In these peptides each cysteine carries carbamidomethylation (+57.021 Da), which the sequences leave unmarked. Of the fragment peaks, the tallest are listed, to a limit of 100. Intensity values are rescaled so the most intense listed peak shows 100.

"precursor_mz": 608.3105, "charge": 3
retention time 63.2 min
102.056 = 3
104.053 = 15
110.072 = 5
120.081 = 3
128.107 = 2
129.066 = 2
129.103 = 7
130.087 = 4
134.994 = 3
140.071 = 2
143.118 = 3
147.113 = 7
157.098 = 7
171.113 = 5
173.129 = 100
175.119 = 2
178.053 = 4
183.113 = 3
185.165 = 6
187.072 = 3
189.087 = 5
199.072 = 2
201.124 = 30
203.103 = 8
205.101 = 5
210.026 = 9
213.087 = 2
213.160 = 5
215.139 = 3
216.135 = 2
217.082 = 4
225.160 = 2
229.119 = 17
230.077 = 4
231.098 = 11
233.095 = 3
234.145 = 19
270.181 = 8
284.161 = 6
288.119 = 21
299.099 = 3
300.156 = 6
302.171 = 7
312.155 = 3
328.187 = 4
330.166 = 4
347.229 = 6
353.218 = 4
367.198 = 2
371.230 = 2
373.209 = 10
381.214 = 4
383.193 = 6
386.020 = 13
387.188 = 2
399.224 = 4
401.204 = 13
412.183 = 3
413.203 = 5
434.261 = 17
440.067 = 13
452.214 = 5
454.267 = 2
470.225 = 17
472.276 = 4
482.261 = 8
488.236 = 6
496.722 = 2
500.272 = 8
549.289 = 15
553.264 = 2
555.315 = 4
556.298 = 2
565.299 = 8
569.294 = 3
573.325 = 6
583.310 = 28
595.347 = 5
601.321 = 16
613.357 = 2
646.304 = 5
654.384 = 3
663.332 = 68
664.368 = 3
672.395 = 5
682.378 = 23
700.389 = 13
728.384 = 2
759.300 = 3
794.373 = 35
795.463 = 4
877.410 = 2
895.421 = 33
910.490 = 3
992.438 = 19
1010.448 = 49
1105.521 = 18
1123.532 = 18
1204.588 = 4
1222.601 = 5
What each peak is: 147.113 (y1 +K); 234.145 (y2 +S); 347.229 (y3 +L); 434.261 (y4 +S); 549.289 (y5 +D); 663.332 (y6 +N); 794.373 (y7 +M); 895.421 (y8 +T); 1010.448 (y9 +D); 1123.532 (y10 +L); 1222.601 (y11 +V); 201.124 (b2 +SL); 302.171 (b3 +T); 488.236 (b5 +EG); 601.321 (b6 +L); 700.389 (b7 +V); 129.103 (y1-H2O); 130.087 (y1-NH3); 216.135 (y2-H2O); 646.304 (y6-NH3); 877.410 (y8-H2O); 992.438 (y9-H2O); 496.722 (y9-H2O²⁺); 1105.521 (y10-H2O); 553.264 (y10-H2O²⁺); 1204.588 (y11-H2O); 183.113 (b2-H2O); 284.161 (b3-H2O); 413.203 (b4-H2O); 470.225 (b5-H2O); 583.310 (b6-H2O); 682.378 (b7-H2O); 795.463 (b8-H2O); 910.490 (b9-H2O); 173.129 (a2); 573.325 (a6); 672.395 (a7); 143.118 (GL-CO internal); 171.113 (GL internal); 185.165 (LV-CO internal); 187.072 (EG internal); 189.087 (DT-CO internal); 199.072 (DT-H2O internal); 203.103 (TE-CO internal); 205.101 (TM-CO internal); 213.087 (TE-H2O internal); 213.160 (LV internal); 215.139 (LT internal); 217.082 (DT internal); 229.119 (LD internal); 230.077 (ND internal); 231.098 (TE internal); 233.095 (TM internal); 270.181 (GLV internal); 288.119 (TEG internal); 300.156 (EGL internal); 312.155 (LDT-H2O internal); 328.187 (VLD internal); 330.166 (LDT internal); 399.224 (EGLV internal); 401.204 (LTEG internal); 102.056 (imm(E)); 104.053 (imm(M))
Sequence: SLTEGLVLDTMNDSLSK
Confidence: 99%
Modifications: none
Formula: C76H131N19O30S
Bond coverage: 14 of 16
From protein: Forkhead box protein M1 (FOXM1, Q08050)
Residues: 717-733
Species: Homo sapiens
Measured neutral mass: 1821.910 Da
Stretches of unproven order: S1-L2, E4-G5

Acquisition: Sample: Homo sapiens. Conditions of this sample: strain: U2OS; material: cells; method: Q Exactive HF; fraction: F1. Digestion protease: trypsin. The peptide ions were fragmented by HCD.